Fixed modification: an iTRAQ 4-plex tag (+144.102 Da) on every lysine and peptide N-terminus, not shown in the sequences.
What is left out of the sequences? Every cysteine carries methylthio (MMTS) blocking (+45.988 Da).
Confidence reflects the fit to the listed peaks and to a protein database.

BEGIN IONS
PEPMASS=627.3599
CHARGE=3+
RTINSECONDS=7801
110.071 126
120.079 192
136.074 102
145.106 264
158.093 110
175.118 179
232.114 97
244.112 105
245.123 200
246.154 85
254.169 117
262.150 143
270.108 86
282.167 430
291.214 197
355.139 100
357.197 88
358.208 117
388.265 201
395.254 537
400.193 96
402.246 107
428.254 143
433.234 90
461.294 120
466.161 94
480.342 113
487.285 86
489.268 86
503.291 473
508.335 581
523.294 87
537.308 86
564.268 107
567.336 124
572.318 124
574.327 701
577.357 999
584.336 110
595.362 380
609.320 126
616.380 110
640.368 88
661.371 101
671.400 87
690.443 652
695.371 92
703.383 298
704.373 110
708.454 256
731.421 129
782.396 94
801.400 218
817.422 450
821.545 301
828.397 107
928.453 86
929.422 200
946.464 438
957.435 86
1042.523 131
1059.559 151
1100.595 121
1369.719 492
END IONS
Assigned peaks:
175.118	y1
262.150	y2
503.291	y5
574.327	y6
703.383	y7
817.422	y8
946.464	y9
1059.559	y10
282.167	b1
395.254	b2
508.335	b3
595.362	b4
708.454	b5
821.545	b6
158.093	y1-NH3
245.123	y2-NH3
358.208	y3-NH3
428.254	y4-H2O
928.453	y9-H2O
929.422	y9-NH3
1042.523	y10-NH3
577.357	b4-H2O
690.443	b5-H2O
254.169	a1
480.342	a3
110.071	imm H
Best hit: HIISILLENEAGALSR
Estimated probability: 0.99
Modifications: only the fixed ones; Molecular formula: C80[13C]3H142N23[15N]O25; Calculated monoisotopic mass: 1879.0649 Da; Error: -3.7 ppm; Intensity explained: 63%; Bonds covered: 13 of 15; Neutral mass: 1879.058 Da

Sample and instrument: The sample analysed here came from Acidithiobacillus ferrooxidans ATCC 53993. The protease here was trypsin. Spectra were acquired on TripleTOF 5600.